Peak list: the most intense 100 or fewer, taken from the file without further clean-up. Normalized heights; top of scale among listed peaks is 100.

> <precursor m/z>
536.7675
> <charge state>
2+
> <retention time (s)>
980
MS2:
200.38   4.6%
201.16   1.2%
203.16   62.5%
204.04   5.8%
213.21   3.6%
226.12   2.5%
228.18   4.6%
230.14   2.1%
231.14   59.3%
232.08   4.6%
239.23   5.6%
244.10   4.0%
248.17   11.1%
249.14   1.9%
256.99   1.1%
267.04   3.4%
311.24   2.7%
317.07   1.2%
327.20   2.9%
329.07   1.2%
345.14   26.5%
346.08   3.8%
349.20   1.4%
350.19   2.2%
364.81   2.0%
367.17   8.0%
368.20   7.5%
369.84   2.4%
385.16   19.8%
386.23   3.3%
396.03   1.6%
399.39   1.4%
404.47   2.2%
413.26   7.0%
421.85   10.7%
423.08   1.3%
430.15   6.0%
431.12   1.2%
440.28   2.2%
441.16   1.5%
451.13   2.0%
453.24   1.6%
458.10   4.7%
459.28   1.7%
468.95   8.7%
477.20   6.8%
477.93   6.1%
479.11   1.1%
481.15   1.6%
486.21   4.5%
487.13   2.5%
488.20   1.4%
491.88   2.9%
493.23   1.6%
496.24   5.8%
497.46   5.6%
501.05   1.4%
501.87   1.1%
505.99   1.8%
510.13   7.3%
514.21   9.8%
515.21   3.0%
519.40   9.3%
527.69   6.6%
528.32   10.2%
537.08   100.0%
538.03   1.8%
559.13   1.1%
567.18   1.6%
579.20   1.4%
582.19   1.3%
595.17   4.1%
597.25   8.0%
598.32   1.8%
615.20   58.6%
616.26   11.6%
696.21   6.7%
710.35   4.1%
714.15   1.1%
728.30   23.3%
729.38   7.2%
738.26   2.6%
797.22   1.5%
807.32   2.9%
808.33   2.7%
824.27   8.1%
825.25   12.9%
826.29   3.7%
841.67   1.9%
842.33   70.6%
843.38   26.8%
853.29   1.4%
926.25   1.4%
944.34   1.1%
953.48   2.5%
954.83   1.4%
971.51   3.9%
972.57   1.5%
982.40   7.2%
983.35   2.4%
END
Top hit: TENITEHTK
Est. probability: 99%
Mods: none | Precursor error: +0.7 ppm | Bond coverage: 7 of 8 | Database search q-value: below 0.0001 | Protein: Bifunctional protein FolD (folD, P54382) | Location: 192-200 | Protein's organism: Bacillus subtilis
Peak assignments: a2 203.16, y2-H2O 230.14, b2 231.14, y2 248.17, b3-H2O 327.20, b3 345.14, y3-H2O 367.17, y3 385.16, y3 isotope 386.23, y7++ 421.85, a4 430.15, b4-H2O 440.28, b4 458.10, b4 isotope 459.28, y4-H2O 496.24, y4 514.21, y4 isotope 515.21, parent-H2O++ 527.69, y5-H2O 597.25, y5 615.20, y5 isotope 616.26, y6-H2O 710.35, y6 728.30, y6 isotope 729.38, b7-H2O 807.32, b7 825.25, b7 isotope 826.29, y7 842.33, y7 isotope 843.38, y8-H2O 953.48, y8 971.51, y8 isotope 972.57

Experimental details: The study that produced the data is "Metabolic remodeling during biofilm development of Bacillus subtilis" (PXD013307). The material is from Bacillus subtilis subsp. subtilis NCIB 3610 = ATCC 6051 = DSM 10. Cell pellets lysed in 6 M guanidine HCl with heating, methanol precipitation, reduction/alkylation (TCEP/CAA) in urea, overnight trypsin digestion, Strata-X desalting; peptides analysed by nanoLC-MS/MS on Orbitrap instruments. Proteolysis was carried out with trypsin. Fragmented using HCD. The fragment scans are low resolution (about ±0.5 m/z).